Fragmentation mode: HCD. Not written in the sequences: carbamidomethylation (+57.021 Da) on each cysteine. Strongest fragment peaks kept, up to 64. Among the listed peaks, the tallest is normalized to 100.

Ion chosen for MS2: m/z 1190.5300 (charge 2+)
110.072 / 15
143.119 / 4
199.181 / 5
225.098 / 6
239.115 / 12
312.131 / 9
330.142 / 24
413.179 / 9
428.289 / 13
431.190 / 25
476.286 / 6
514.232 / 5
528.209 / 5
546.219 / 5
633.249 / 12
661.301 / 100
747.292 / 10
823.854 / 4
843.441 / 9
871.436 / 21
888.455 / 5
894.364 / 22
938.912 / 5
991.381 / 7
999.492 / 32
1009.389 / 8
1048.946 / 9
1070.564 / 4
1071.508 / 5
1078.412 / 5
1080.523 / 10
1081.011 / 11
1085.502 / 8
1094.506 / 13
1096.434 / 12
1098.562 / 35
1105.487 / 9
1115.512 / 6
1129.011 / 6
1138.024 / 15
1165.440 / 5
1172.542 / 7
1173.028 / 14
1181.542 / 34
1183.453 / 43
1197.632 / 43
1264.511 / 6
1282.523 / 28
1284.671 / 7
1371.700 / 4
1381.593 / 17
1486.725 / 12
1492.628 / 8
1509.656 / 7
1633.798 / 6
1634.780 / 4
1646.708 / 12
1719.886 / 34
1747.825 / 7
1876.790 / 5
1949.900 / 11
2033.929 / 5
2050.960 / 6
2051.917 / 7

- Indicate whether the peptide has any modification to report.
  The answer is no.

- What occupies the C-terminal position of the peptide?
  Residue: serine (S).

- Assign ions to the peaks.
  y3 (330.142), y4 (431.190), y5 (546.219), y6 (633.249), y7 (747.292), y8 (894.364), y9 (1009.389), y10 (1096.434), y11 (1183.453), y12 (1282.523), y13 (1381.593), y14 (1509.656), y15 (1646.708), y15++ (823.854), y17 (1876.790), y17++ (938.912), y19++ (1048.946), y20++ (1105.487), b8 (871.436), b9 (999.492), b10 (1098.562), b11 (1197.632), b12 (1284.671), b13 (1371.700), b14 (1486.725), b15 (1633.798), b16 (1747.825), b18 (1949.900), b19 (2050.960), b20++ (1094.506), b21++ (1138.024), y3-H2O (312.131), y4-H2O (413.179), y5-H2O (528.209), y9-H2O (991.381), y10-H2O (1078.412), y11-H2O (1165.440), y12-H2O (1264.511), y14-NH3 (1492.628), b19-NH3 (2033.929), b20-H2O++ (1085.502), b21-H2O++ (1129.011), a2 (143.119), a8 (843.441), a10 (1070.564), precursor-H2O++ (1181.542), internal-HS (225.098), internal-TH (239.115), imm(H) (110.072)

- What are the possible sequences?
  GILGYTEHQVVSSDFNSDTHSS
Estimated confidence: high